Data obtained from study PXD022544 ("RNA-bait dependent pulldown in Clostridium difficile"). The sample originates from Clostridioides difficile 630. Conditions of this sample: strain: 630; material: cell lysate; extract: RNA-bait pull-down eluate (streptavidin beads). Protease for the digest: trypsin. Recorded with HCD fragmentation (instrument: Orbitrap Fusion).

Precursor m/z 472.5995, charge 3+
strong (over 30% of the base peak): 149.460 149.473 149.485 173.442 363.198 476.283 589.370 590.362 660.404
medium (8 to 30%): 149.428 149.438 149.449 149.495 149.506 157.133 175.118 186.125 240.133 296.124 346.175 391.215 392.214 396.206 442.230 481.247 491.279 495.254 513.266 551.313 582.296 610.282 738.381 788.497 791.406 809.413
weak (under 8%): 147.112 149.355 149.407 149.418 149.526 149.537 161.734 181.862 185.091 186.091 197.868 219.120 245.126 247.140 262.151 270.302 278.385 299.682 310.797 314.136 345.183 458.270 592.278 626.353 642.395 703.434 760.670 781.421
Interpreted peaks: 175.118 -> y1; 262.151 -> y2; 363.198 -> y3; 476.283 -> y4; 589.370 -> y5; 660.404 -> y6; 788.497 -> y7; 551.313 -> y10^2; 245.126 -> y2-NH3; 345.183 -> y3-H2O; 346.175 -> y3-NH3; 458.270 -> y4-H2O; 642.395 -> y6-H2O; 481.247 -> b5-H2O; 610.282 -> b6-H2O; 738.381 -> b7-H2O; 809.413 -> b8-H2O; 296.124 -> internal PSE-H2O; 314.136 -> internal PSE; 442.230 -> internal KPSE; 513.266 -> internal PSEKA; 626.353 -> internal PSEKAI
What it could be:
#1 EGKPSEKAILTSR | 99%
Chemical formula: C60H106N18O21
Calculated monoisotopic mass: 1414.7780 Da
Mass error: -0.9 ppm
Backbone bonds with an ion: 8 of 12
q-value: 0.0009
Protein: Polyribonucleotide nucleotidyltransferase (pnp, Q18BI4)
Location: 81-93
Neutral mass: 1414.777 Da